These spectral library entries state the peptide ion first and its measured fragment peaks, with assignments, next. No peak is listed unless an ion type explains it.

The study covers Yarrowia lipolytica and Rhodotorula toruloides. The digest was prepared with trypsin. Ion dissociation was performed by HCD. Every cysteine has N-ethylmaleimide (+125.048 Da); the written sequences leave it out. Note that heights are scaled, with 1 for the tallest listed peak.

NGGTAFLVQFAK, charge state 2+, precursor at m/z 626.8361
120.080,"0.094" = immonium F
147.112,"0.129" = y1
172.070,"0.398" = b2
218.148,"0.138" = y2
229.092,"0.209" = b3
312.128,"0.163" = b4-H2O
313.113,"0.109" = b4-NH3
330.140,"0.186" = b4
365.217,"0.230" = y3
383.166,"0.149" = b5-H2O
384.150,"0.129" = b5-NH3
476.249,"0.097" = y4-NH3
493.276,"0.286" = y4
532.299,"0.105" = y10-H2O²⁺
560.809,"0.100" = y11-H2O²⁺
592.340,"0.442" = y5
617.832,"0.334" = precursor-H2O²⁺
705.428,"0.613" = y6
852.495,"1.000" = y7
923.533,"0.693" = y8
1024.579,"0.319" = y9
1081.600,"0.262" = y10
Certainty: 99%